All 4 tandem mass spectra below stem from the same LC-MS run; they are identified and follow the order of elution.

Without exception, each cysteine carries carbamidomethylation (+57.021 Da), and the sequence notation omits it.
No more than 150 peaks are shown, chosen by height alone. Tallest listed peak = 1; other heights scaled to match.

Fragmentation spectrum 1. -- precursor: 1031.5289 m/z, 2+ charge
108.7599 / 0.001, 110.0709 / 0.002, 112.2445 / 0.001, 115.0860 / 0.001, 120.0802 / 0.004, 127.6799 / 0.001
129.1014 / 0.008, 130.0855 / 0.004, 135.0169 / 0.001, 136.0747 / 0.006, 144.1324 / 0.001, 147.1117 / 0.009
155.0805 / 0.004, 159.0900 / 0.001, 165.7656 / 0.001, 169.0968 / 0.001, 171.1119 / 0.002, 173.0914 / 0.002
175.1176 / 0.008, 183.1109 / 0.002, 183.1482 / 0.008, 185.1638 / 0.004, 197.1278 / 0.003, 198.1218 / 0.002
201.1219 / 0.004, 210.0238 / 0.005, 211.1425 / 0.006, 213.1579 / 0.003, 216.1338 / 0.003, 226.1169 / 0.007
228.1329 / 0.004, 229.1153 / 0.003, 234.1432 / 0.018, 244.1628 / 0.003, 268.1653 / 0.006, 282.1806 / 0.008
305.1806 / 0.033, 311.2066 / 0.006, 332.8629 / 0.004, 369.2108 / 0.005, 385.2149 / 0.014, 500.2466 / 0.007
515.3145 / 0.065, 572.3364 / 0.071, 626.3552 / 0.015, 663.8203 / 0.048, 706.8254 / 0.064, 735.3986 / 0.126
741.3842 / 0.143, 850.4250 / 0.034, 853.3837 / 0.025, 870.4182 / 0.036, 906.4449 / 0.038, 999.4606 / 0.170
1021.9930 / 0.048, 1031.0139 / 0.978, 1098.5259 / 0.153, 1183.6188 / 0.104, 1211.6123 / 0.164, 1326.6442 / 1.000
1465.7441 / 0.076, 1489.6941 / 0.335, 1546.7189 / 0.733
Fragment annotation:
mz,ion
147.1117,y1 +K
234.1432,y2 +S
305.1806,y3 +A
515.3145,y5 +PL
572.3364,y6 +G
735.3986,y7 +Y
850.4250,y8 +D
385.2149,b3 +LRD
626.3552,b5 +QL
741.3842,b6 +D
870.4182,b7 +E
999.4606,b8 +E
1098.5259,b9 +V
1211.6123,b10 +L
1326.6442,b11 +D
663.8203,b11(2+)
1489.6941,b12 +Y
1546.7189,b13 +G
129.1014,y1-H2O
130.0855,y1-NH3
216.1338,y2-H2O
853.3837,b7-NH3
1183.6188,a10
1021.9930,precursor-H2O(2+)
1031.0139,precursor(2+)
155.0805,int. GP
183.1482,int. PL-CO
185.1638,int. VL-CO
201.1219,int. LD-CO
211.1425,int. PL
213.1579,int. VL
229.1153,int. LD
282.1806,int. PLA
369.2108,int. PLAS
136.0747,imm Y
Putative peptide: LRDQLDEEVLDYGPLASK with an M+1 precursor
Conf.: confident

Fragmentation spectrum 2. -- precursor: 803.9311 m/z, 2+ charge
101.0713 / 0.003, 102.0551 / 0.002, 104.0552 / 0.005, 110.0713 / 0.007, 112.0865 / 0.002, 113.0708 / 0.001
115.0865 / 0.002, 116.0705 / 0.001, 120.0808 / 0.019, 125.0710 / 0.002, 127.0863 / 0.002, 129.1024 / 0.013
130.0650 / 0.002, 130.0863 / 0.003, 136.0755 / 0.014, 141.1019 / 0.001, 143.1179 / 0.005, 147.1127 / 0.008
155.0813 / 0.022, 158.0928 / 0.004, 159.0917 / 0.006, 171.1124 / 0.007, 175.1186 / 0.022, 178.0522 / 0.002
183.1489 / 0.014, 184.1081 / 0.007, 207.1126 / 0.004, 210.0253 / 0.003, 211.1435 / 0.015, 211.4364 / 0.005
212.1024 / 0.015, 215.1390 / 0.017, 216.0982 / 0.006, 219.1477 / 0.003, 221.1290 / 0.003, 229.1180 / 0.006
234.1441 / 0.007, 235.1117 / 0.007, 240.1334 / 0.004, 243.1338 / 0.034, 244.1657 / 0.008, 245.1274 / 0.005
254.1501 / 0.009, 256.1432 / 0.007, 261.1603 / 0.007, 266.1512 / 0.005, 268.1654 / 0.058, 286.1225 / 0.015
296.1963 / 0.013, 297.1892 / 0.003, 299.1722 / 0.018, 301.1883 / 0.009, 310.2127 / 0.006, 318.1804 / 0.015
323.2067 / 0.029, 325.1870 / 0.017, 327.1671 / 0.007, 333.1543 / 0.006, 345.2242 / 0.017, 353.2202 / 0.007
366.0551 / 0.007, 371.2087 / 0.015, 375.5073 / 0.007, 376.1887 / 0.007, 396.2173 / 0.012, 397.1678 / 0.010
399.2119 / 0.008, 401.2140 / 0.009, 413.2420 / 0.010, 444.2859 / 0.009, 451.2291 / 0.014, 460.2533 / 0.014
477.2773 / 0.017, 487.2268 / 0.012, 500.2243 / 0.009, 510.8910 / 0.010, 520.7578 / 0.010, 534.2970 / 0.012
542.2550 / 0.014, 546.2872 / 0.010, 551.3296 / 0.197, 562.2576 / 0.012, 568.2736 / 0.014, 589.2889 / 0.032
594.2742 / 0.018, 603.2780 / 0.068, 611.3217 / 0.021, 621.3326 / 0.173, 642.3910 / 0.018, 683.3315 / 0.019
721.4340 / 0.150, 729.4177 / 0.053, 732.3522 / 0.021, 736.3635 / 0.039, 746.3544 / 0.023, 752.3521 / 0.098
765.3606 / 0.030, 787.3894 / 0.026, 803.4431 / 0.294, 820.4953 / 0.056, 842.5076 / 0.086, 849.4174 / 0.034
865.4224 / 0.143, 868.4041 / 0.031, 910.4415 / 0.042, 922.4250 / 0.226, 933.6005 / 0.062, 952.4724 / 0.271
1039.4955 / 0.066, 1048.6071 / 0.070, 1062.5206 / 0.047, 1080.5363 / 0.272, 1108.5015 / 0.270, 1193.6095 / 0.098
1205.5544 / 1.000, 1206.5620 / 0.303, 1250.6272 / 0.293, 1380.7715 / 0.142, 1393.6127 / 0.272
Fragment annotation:
mz,ion
175.1186,y1 +R
345.2242,y3 +VA
460.2533,y4 +D
589.2889,y5 +E
752.3521,y6 +Y
952.4724,y8 +SI
1080.5363,y9 +Q
1193.6095,y10 +L
1250.6272,y11 +G
243.1338,b2 +LE
413.2420,b4 +IG
158.0928,y1-NH3
1062.5206,y9-H2O
215.1390,a2
299.1722,int. GLQ
101.0713,imm Q
102.0551,imm E
112.0865,imm R-NH3
136.0755,imm Y
Putative peptide: LEIGLQSIYEDVAR with an M+1 precursor
Conf.: confident

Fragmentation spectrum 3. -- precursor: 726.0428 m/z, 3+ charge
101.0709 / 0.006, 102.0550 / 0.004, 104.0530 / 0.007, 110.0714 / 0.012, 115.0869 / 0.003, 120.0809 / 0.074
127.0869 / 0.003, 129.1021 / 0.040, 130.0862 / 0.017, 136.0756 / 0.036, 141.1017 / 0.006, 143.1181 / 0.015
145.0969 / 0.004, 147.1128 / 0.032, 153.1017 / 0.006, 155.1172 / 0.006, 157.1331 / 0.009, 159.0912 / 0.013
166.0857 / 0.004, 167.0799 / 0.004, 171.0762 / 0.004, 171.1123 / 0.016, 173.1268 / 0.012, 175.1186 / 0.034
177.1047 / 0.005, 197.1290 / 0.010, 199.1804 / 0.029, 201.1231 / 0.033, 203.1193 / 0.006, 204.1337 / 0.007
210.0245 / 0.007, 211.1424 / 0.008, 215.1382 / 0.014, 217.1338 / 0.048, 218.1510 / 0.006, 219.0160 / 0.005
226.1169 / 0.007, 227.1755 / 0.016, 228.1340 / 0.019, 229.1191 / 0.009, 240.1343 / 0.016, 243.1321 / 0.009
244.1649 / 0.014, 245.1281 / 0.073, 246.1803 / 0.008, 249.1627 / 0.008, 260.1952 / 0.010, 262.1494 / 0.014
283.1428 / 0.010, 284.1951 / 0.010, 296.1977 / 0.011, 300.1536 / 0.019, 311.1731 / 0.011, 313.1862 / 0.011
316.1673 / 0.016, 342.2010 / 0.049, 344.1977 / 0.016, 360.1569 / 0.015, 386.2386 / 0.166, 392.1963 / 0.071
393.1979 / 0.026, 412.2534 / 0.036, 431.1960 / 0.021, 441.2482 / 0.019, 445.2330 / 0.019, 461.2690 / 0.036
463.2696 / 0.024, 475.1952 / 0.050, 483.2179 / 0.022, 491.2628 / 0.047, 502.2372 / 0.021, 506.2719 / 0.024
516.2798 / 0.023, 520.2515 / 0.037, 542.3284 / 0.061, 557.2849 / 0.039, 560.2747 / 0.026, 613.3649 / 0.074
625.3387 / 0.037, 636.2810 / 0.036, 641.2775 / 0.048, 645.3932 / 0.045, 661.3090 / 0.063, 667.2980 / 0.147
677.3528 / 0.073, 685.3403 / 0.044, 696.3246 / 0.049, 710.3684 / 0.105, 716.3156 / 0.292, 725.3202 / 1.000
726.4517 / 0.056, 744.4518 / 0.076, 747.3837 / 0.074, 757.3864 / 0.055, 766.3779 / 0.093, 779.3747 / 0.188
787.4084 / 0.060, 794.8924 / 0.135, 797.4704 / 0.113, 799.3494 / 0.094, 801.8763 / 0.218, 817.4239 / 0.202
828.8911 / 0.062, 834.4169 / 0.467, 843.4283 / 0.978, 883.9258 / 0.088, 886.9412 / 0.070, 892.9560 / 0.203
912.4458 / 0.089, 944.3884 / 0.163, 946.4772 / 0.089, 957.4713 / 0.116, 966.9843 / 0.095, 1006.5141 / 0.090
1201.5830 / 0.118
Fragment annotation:
mz,ion
147.1128,y1 +K
246.1803,y2 +V
461.2690,y5 +GAS
645.3932,y7 +AI
744.4518,y8 +V
794.8924,y16(2+)
843.4283,y17(2+) +P
892.9560,y18(2+) +V
245.1281,b2 +FP
392.1963,b3 +F
491.2628,b4 +V
475.1952,b8(2+)
667.2980,b12(2+)
766.3779,b14(2+) +VV
801.8763,b15(2+) +A
886.9412,b17(2+) +IG
129.1021,y1-H2O
130.0862,y1-NH3
386.2386,y4-H2O
757.3864,y15-H2O(2+)
834.4169,y17-H2O(2+)
1006.5141,b20-H2O(2+)
217.1338,a2
463.2696,a4
143.1181,int. VA-CO
171.1123,int. VA
197.1290,int. VP
201.1231,int. EV-CO
229.1191,int. EV
284.1951,int. VAI
313.1862,int. AIGA
344.1977,int. PFV
441.2482,int. PFVP
102.0550,imm E
110.0714,imm H
120.0809,imm F
393.1979,b3 M+1
Putative peptide: FPFVPGHEVVGEVVAIGASVK with a calcium ion in place of two protons (+37.947 Da); the site is not settled
Conf.: fairly confident

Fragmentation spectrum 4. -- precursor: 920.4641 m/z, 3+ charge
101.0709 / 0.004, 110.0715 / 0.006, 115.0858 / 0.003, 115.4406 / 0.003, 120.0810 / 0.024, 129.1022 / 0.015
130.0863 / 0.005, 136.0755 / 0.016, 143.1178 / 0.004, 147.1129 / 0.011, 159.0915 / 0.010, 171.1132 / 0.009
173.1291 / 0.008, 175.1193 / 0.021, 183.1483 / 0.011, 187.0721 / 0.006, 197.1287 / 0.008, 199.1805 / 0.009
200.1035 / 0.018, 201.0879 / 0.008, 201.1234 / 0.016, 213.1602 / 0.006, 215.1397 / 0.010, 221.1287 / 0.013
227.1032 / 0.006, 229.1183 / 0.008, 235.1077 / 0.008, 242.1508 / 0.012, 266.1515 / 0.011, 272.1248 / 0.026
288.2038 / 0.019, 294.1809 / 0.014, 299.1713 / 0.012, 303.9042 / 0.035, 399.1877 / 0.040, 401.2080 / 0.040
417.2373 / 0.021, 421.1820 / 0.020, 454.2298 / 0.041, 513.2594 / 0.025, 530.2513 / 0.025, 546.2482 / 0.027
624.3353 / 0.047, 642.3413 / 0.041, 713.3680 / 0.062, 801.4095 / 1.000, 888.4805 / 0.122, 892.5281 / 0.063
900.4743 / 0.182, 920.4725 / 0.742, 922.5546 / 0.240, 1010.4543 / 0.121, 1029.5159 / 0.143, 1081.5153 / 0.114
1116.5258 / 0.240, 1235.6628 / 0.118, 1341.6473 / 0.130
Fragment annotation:
mz,ion
175.1193,y1 +R
288.2038,y2 +L
417.2373,y3 +E
801.4095,y7
900.4743,y8 +V
1029.5159,y9 +E
201.1234,b2 +SI
401.2080,b4 +AE
642.3413,b7 +ALG
454.2298,b5-H2O
624.3353,b7-H2O
173.1291,a2
143.1178,int. LG-CO
171.1132,int. LG
197.1287,int. VP
201.0879,int. AE
229.1183,int. EV
235.1077,int. FS
242.1508,int. ALG
272.1248,int. AEA
399.1877,int. PSVD
120.0810,imm F
Putative peptide: SIAEALGLAAEAPSVDFSEVPASEELR with an M+1 precursor
Conf.: fairly confident

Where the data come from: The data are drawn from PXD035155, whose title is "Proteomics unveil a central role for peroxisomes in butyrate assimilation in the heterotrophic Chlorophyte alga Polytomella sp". The sample was taken from Polytomella sp. SAG 198.80. Conditions of this sample: strain: SAG 198.80; material: cells; medium: HAP medium with acetate (1 gC/L); time: exponential growth phase. The enzyme used for digestion was trypsin. Spectra were acquired on Q Exactive HF.